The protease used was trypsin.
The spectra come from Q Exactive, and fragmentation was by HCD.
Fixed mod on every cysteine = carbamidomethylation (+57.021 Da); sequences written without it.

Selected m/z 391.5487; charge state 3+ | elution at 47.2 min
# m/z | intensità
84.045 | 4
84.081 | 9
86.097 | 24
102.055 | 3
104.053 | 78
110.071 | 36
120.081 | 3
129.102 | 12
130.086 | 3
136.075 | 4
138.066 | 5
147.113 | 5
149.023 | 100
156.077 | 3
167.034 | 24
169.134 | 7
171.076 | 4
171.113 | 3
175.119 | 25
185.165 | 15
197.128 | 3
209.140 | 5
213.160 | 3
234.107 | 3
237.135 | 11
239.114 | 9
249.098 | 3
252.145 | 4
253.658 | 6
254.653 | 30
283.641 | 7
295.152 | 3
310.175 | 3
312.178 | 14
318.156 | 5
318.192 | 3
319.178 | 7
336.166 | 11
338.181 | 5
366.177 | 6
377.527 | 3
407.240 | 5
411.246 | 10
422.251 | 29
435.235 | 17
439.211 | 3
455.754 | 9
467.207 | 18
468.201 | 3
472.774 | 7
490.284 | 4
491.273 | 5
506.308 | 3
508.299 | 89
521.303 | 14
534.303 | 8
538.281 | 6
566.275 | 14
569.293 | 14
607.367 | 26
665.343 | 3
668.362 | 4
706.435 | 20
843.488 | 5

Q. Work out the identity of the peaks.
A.
  104.053 immonium M
  110.071 immonium H
  169.134 int(VP-CO)
  175.119 y1
  197.128 int(VP)
  209.140 int(HV-CO)
  234.107 b4 2+
  237.135 int(HV)
  239.114 int(TH)
  254.653 y4 2+
  283.641 b5 2+
  295.152 y2-NH3
  312.178 y2
  318.156 int(PTH-H2O)
  336.166 int(PTH)
  338.181 int(THV)
  411.246 y3
  422.251 y7 2+
  435.235 int(PTHV)
  439.211 a4
  467.207 b4
  472.774 y8 2+
  490.284 y4-H2O
  491.273 y4-NH3
  508.299 y4
  521.303 y9 2+
  534.303 int(PTHVV)
  538.281 a5
  566.275 b5
  607.367 y5
  665.343 b6
  706.435 y6
  843.488 y7

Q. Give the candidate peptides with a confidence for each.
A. MPTHVVPVHR [99%]